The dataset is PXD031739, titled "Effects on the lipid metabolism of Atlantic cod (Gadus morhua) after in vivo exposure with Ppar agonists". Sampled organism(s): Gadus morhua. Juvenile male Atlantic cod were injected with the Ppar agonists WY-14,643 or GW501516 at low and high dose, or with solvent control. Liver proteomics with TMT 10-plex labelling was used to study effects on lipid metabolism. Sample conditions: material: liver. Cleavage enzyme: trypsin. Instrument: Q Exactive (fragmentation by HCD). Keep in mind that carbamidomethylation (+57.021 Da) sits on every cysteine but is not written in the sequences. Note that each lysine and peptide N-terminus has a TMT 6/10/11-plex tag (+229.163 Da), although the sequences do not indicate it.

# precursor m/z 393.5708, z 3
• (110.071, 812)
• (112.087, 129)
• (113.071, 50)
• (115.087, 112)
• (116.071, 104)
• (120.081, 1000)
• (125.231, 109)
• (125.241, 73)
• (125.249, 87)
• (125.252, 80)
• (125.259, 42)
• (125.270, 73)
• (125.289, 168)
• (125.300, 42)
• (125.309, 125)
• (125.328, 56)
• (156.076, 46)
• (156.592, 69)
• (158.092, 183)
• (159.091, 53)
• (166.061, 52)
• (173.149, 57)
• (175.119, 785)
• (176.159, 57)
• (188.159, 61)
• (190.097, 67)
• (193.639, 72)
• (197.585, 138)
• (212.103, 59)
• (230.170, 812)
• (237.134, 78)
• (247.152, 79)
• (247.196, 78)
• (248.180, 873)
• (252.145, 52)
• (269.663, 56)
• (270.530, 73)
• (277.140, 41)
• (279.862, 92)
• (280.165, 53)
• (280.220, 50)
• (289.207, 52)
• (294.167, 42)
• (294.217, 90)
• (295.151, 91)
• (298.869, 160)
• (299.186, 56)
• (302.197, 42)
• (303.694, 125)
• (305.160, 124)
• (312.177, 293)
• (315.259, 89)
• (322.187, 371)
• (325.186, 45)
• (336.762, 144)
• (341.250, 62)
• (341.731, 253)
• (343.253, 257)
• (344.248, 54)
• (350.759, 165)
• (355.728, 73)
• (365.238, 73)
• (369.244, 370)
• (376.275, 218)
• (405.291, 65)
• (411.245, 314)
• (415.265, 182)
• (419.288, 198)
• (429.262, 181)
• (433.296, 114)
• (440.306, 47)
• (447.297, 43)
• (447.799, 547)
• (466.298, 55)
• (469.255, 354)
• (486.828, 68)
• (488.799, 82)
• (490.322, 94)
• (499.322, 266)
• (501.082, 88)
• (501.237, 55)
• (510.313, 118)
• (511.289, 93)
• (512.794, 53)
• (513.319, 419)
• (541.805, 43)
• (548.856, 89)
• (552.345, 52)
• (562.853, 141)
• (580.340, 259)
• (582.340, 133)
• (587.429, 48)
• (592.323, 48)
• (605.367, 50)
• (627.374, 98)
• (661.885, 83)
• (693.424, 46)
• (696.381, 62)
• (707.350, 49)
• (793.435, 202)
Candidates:
1) RPNLFFR, 99%
PTMs: only the fixed ones
Formula: C53[13C]4H88N15[15N]O11
Theoretical neutral mass: 1177.6923 Da
Matched intensity: 33%
Cleavages seen: 6 of 6
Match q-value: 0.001
Precursor neutral mass: 1177.691 Da
Peak assignments:
120.081,imm F
230.170,intact tag
175.119,y_1
322.187,y_2
469.255,y_3
580.340,b_3-NH3
793.435,y_6
158.092,y_1-NH3
429.262,b_5²⁺
582.340,y_4
112.087,imm R-NH3
305.160,y_2-NH3
355.728,b_4²⁺
193.639,b_1²⁺
696.381,y_5
299.186,b_3²⁺
466.298,b_2-NH3
693.424,b_4-NH3
325.186,internal-PNL